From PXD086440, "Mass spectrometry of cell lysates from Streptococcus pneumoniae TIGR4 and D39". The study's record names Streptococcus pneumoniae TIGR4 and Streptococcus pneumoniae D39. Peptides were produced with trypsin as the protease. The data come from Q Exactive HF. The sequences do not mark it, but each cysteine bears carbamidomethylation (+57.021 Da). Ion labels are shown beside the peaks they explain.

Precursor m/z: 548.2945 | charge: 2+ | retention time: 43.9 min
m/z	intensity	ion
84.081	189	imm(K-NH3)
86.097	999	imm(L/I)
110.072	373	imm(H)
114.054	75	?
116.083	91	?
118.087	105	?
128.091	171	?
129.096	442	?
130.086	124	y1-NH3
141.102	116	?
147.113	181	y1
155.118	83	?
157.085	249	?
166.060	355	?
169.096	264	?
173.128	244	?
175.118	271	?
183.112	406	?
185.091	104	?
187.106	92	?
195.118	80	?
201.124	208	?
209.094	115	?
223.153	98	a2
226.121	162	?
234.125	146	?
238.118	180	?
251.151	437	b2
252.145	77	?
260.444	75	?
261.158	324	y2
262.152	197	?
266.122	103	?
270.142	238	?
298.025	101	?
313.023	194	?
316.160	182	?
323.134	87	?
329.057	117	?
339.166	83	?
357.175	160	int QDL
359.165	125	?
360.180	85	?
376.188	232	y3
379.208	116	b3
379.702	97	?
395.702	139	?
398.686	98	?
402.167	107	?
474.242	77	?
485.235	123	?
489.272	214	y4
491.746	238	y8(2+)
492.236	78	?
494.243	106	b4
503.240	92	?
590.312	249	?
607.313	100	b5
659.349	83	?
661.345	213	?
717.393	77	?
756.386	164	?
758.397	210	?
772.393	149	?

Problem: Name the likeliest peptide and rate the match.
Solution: IHQDLLDNK
Reliability: confident

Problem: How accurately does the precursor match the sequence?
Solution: Expected m/z 548.2933; deviation +2.2 ppm.

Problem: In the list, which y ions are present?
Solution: y1, y2, y3, y4 and y8.

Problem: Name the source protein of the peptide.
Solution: Pneumococcal histidine triad protein D (phtD, A0A0H2ZP82, Streptococcus pneumoniae), residues 460 to 468 (shared; other genes: 1).